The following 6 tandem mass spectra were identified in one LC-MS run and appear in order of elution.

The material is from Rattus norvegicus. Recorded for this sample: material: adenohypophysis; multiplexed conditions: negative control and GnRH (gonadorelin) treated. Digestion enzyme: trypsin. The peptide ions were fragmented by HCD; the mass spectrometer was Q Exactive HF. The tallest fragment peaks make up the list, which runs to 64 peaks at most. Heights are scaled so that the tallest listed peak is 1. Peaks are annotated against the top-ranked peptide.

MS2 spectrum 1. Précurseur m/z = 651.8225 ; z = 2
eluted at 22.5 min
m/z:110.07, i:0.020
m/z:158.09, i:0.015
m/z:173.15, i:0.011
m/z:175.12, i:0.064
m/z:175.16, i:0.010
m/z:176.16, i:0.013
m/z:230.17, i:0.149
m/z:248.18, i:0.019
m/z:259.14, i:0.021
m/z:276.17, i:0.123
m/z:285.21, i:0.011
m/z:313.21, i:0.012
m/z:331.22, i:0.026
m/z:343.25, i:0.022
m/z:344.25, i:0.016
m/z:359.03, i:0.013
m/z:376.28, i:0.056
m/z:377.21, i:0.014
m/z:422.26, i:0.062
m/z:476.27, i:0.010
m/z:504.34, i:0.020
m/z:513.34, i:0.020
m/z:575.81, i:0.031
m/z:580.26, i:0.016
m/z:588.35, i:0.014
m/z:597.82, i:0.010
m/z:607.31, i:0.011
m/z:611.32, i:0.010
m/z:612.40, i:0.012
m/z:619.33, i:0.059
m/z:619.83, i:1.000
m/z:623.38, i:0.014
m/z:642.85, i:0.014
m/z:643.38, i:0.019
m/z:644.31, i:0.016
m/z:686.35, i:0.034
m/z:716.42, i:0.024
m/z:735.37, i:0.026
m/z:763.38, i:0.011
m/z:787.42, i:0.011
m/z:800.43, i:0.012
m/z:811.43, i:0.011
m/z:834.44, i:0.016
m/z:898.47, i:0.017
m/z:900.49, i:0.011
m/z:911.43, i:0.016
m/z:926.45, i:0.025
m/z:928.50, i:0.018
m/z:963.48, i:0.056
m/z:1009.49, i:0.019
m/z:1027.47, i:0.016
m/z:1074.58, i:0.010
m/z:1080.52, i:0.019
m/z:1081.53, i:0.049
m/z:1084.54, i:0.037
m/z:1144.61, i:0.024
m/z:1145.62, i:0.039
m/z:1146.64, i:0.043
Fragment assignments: 158.09 y1-NH3 | 175.12 y1 | 230.17 tag ion | 259.14 y2-NH3 | 276.17 y2 | 377.21 b1 | 476.27 b2-CH4SO | 607.31 b3-CH4SO | 619.83 parent-CH4SO++ | 735.37 b4-CH4SO | 763.38 y6 | 834.44 b5-CH4SO | 926.45 y7 | 963.48 b6-CH4SO | 1027.47 b6
Putative peptide: [+229.1629]-M[+15.9949]YMQVETR
How sure: 90%
Monoisotopic mass: 1301.6311 Da; Mass error: -0.5 ppm; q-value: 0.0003

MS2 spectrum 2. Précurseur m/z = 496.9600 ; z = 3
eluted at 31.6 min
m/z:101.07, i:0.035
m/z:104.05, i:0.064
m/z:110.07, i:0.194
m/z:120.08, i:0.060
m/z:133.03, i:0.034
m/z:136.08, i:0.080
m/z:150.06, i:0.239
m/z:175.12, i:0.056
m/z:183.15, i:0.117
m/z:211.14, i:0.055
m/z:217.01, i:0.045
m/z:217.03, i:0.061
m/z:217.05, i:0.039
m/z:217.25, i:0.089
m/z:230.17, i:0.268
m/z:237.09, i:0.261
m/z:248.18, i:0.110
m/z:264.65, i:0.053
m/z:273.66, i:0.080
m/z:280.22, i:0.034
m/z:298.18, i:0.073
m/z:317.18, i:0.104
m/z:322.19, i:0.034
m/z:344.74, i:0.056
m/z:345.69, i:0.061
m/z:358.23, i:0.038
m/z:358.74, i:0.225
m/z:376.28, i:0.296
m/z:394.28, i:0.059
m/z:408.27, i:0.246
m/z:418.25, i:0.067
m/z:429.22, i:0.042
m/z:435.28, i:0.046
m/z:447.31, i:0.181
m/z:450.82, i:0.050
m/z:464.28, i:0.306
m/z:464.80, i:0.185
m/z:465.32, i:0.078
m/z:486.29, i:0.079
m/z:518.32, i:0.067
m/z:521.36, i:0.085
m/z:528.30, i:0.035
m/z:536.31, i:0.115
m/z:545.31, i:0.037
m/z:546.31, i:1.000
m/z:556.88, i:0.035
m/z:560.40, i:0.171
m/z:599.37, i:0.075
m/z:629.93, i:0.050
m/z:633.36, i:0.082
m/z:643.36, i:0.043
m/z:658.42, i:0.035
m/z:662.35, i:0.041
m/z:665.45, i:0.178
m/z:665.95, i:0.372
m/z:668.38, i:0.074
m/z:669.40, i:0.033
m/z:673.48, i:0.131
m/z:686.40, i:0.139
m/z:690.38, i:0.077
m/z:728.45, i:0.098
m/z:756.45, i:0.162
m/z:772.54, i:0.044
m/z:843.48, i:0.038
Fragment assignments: 101.07 immonium Q | 230.17 tag ion | 317.18 y3++ | 345.69 y4++ | 358.23 b1 | 376.28 y1 | 486.29 b2 | 536.31 y2 | 599.37 b3 | 633.36 y3 | 686.40 b4 | 690.38 y4
Putative peptide: [+229.1629]-QQLSIGPC[+57.0215]K[+229.1629]
How sure: 90%
Monoisotopic mass: 1487.8536 Da; Mass error: +3.1 ppm; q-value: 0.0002

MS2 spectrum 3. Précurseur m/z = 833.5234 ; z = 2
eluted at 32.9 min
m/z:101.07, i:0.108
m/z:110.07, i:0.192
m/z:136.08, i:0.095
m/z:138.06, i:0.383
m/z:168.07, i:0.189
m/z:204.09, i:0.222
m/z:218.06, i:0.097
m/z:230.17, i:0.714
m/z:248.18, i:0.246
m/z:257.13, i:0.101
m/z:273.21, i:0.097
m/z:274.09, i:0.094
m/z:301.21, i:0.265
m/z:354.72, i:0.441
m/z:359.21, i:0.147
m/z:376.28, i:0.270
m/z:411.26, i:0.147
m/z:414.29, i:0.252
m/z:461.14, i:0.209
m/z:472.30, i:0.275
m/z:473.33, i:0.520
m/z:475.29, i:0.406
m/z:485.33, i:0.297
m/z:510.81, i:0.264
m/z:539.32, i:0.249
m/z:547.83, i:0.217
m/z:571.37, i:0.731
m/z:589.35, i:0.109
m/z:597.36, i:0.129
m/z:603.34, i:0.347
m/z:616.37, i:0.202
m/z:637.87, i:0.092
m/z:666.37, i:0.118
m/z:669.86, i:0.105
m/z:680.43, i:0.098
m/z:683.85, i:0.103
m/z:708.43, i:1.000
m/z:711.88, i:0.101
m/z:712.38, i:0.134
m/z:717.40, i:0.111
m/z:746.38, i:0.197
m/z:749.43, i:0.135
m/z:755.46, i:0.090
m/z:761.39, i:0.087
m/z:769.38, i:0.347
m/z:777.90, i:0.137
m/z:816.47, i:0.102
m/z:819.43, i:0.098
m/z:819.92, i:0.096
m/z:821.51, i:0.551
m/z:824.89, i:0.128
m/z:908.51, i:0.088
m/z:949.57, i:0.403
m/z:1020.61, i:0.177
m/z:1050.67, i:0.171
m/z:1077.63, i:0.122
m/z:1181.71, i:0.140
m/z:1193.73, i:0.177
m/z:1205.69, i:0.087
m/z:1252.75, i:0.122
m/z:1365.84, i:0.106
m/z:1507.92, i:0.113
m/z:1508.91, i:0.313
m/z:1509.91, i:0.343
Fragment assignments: 136.08 immonium Y | 230.17 tag ion | 273.21 a1 | 301.21 b1 | 376.28 y1 | 414.29 b2 | 473.33 y2 | 485.33 b3 | 597.36 b7++ | 616.37 b4 | 1050.67 y5 | 1181.71 y6 | 1193.73 b7 | 1252.75 y7 | 1365.84 y8
Putative peptide: [+229.1629]-ALAMGYK[+229.1629]PK[+229.1629]
How sure: 99%
Monoisotopic mass: 1665.0256 Da; Mass error: +4.0 ppm; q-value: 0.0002

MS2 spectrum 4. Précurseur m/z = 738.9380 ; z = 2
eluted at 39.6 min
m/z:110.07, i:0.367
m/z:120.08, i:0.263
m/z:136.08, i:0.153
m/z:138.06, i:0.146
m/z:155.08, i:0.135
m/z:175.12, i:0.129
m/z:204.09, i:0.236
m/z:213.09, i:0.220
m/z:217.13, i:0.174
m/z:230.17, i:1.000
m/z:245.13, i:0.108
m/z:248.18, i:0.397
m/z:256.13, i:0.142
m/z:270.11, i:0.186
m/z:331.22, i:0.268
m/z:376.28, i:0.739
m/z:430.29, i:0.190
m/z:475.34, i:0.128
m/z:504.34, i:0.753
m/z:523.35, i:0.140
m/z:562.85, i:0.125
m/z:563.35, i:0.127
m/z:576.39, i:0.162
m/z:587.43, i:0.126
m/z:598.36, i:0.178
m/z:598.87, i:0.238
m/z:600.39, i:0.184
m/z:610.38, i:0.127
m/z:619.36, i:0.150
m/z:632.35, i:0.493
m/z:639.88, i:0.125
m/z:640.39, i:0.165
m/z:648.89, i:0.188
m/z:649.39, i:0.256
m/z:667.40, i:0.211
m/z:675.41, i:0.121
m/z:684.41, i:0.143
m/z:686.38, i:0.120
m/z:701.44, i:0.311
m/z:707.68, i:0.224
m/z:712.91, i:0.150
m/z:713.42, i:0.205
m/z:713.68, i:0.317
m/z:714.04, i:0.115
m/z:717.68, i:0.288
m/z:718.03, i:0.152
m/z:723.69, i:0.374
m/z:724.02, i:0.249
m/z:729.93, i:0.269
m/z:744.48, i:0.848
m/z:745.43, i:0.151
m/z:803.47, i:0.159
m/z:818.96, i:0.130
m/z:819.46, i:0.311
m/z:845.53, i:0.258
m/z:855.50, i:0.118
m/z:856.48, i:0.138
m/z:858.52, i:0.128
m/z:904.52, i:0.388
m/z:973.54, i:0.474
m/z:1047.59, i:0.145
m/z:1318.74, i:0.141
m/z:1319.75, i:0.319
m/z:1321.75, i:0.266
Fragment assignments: 230.17 tag ion | 331.22 b1 | 376.28 y1 | 430.29 b2 | 504.34 y2 | 619.36 y3 | 632.35 b4 | 729.93 parent-H2O++ | 745.43 b5 | 845.53 y5 | 858.52 b6 | 973.54 b7 | 1047.59 y7
Putative peptide: [+229.1629]-TVSDLIDQK[+229.1629]
How sure: 99%
Monoisotopic mass: 1475.8601 Da; Mass error: +0.9 ppm; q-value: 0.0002

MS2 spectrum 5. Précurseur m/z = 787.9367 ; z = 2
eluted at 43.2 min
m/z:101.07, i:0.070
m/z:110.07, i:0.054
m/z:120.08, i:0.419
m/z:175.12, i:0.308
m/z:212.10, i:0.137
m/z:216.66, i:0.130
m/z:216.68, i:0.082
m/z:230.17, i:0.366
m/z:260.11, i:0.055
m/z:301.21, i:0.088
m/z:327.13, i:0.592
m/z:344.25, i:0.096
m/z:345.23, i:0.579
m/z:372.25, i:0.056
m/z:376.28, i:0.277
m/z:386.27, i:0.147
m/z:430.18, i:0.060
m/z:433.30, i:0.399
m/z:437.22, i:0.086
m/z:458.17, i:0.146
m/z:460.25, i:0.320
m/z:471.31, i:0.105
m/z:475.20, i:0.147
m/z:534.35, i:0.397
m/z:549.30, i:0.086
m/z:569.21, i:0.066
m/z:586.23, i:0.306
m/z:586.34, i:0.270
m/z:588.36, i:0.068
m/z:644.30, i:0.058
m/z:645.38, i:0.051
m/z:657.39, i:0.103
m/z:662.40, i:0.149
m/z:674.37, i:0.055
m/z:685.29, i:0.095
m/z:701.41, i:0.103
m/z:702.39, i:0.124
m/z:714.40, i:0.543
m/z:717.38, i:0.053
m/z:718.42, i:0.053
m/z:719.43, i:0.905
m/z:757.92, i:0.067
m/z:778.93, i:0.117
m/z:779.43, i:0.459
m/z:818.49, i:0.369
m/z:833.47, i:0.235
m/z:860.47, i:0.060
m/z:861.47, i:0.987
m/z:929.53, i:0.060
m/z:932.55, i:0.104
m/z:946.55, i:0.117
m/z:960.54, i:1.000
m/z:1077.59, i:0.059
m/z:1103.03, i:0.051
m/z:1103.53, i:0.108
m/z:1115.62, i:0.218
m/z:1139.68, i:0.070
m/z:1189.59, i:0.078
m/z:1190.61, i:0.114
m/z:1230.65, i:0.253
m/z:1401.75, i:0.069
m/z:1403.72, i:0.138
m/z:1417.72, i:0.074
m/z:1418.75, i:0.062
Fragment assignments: 120.08 immonium F | 175.12 y1 | 230.17 tag ion | 345.23 y3 | 386.27 b1 | 460.25 y4 | 701.41 b3-H2O | 702.39 b3-NH3 | 719.43 b3 | 778.93 parent-H2O++ | 779.43 parent-NH3++ | 1115.62 b7 | 1189.59 y10 | 1230.65 b8
Putative peptide: [+229.1629]-RFWPAIDDGLR
How sure: 99%
Monoisotopic mass: 1573.8568 Da; Mass error: +1.3 ppm; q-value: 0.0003

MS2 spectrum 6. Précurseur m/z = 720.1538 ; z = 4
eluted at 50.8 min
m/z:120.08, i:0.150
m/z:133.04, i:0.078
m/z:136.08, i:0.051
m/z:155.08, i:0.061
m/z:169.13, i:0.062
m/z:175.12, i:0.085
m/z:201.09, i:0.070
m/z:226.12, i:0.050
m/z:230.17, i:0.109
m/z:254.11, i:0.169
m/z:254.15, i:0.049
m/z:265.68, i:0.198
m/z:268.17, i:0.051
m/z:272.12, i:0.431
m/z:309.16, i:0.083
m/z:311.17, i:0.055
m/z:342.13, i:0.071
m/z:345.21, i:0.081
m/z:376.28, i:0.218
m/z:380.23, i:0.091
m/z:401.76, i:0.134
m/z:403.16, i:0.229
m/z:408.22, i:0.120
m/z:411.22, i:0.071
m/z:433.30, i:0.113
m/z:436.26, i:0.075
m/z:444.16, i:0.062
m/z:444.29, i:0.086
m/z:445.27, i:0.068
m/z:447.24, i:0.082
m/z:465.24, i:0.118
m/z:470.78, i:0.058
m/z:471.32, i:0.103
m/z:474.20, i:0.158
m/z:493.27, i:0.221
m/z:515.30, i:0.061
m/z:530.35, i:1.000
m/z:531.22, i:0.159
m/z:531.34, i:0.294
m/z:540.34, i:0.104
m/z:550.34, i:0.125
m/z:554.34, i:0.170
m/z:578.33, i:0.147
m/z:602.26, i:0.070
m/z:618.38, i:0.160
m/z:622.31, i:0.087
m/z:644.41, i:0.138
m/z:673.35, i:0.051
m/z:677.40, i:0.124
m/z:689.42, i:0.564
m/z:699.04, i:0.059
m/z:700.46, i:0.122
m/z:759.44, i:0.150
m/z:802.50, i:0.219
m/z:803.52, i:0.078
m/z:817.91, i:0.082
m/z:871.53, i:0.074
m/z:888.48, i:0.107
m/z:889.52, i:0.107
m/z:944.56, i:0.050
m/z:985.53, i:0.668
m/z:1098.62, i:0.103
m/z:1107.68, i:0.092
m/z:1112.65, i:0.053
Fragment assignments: 201.09 b2 | 226.12 internal-AGP | 230.17 tag ion | 254.11 b3-H2O | 254.15 internal-GPV | 265.68 y3++ | 268.17 internal-PGL | 272.12 b3 | 309.16 internal-PGPG | 311.17 internal-GGPV | 376.28 y1 | 403.16 b4 | 408.22 internal-PGPGV | 433.30 y2 | 436.26 internal-PAPGL | 465.24 internal-PGPGVG | 474.20 b5 | 530.35 y3 | 531.22 b6 | 554.34 y10++ | 602.26 b7 | 700.46 y5 | 1107.68 y10
Putative peptide: [+42.0106]-ASAMAGAGPAPGLPVAGGPVVPGPGVGIPGK[+229.1629]
How sure: 90%
Monoisotopic mass: 2876.5785 Da; Mass error: +2.6 ppm; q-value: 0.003
Looks chimeric with: [+229.1629]-QLFALSC[+57.0215]AAEEQGM[+15.9949]LPEDLSGVIR [z=4] - 175.12 y1 | 444.29 y4 | 471.32 b2 | 618.38 b3 | 644.41 y6 | 689.42 b4 | 759.44 y7 | 802.50 b5 | 888.48 y8 | 985.53 y9 | 1098.62 y10